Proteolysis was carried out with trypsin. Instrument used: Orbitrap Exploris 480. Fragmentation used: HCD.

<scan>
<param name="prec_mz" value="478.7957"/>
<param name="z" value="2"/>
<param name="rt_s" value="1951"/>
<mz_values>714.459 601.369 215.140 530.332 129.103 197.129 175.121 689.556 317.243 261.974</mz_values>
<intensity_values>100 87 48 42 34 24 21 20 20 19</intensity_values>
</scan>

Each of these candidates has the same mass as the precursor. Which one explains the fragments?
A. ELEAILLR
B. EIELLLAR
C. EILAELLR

Option C: EILAELLR. A count of matched b and y ions gives 2 for A, 2 for B and 4 for C.

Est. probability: 99%
Matched peaks: y(1) 175.12, y(4) 530.33, y(5) 601.37, y(6) 714.46, a(2) 215.14